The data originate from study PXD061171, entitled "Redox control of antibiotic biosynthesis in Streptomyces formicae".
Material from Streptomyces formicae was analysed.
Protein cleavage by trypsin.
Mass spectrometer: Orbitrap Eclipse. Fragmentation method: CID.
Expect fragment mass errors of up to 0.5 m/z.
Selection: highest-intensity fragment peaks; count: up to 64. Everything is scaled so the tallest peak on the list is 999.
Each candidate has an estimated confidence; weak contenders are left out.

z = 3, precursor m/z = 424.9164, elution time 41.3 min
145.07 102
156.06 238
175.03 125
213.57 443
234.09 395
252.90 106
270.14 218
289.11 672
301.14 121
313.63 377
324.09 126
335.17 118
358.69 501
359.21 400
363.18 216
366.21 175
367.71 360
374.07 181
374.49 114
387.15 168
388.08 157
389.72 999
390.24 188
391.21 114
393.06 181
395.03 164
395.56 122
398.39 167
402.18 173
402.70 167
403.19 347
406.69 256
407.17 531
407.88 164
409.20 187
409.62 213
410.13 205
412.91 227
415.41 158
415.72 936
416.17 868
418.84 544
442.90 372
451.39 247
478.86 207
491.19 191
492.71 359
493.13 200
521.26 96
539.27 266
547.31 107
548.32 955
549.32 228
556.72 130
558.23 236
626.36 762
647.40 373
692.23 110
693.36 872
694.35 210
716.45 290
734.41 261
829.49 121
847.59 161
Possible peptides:
  [TMTpro]-ATAVSLHGGR (0.99)
Mass error: +0.2 ppm; Intensity explained: 41%; Bond coverage: 7 of 9; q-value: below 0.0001; Taxon: Streptomyces formicae; Neutral mass: 1271.727 Da; Residues whose order the peaks leave open: A1-A3
Peak assignments:
y1	175.03
y3	289.11
y3²⁺	145.07
y4²⁺	213.57
y5	539.27
y5²⁺	270.14
y6	626.36
y6²⁺	313.63
y7²⁺	363.18
b3	548.32
b4	647.40
b5	734.41
b5²⁺	367.71
b6	847.59
b7²⁺	492.71
b8²⁺	521.26
y4-NH3	409.20
b5-H2O	716.45
b5-H2O²⁺	358.69
b6-H2O	829.49
b6-H2O²⁺	415.41
precursor-H2O³⁺	418.84
b3 isotope	549.32